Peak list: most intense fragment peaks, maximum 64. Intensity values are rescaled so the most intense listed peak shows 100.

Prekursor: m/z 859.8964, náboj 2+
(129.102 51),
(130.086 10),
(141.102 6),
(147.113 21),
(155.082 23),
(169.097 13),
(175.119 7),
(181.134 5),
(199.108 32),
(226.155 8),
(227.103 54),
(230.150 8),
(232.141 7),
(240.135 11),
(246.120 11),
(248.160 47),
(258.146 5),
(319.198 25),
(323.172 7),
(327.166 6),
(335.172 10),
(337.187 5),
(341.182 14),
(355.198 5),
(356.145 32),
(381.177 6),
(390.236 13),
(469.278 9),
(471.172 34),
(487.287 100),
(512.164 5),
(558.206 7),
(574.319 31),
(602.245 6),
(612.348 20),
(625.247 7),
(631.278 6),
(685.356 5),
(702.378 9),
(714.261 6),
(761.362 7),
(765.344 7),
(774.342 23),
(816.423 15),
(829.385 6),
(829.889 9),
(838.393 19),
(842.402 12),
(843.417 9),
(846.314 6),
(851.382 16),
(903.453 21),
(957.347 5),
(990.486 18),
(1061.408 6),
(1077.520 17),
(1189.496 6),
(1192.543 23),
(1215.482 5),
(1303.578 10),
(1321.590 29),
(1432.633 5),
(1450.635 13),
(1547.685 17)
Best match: [+43.0058]-KPEEDSSSNQSPAATK - 0.99
Modifications: carbamylation on the N-terminus | Formula: C68H111N21O31 | Matched intensity: 77% | Precursor neutral mass: 1717.778 Da | Order taken from the database: none
Fragment matches:
* 129.102 = y1-H2O
* 130.086 = y1-NH3
* 141.102 = int. PA-CO
* 147.113 = y1
* 169.097 = int. PA
* 199.108 = int. PE-CO
* 227.103 = int. PE
* 230.150 = y2-H2O
* 240.135 = int. PAA
* 248.160 = y2
* 319.198 = y3
* 327.166 = int. SPAA
* 341.182 = int. PAAT
* 356.145 = int. PEE
* 381.177 = b3-NH3
* 390.236 = y4
* 469.278 = y5-H2O
* 471.172 = int. PEED
* 487.287 = y5
* 558.206 = int. PEEDS
* 574.319 = y6
* 625.247 = b5-NH3
* 685.356 = y7-NH3
* 702.378 = y7
* 765.344 = y15-H2O++
* 774.342 = y15++
* 816.423 = y8
* 851.382 = parent-NH3++
* 903.453 = y9
* 990.486 = y10
* 1077.520 = y11
* 1192.543 = y12
* 1215.482 = b11-NH3
* 1303.578 = y13-H2O
* 1321.590 = y13
* 1450.635 = y14
* 1547.685 = y15

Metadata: Derived from Homo sapiens. Conditions of this sample: clinical group: histologically normal; time: fetal; material: brain; extract: basic reversed-phase peptide fractionation; method: basic reversed-phase fractionation, LTQ Orbitrap Elite; fraction: 19. Proteolytic enzyme: trypsin. Fragmentation mode: HCD.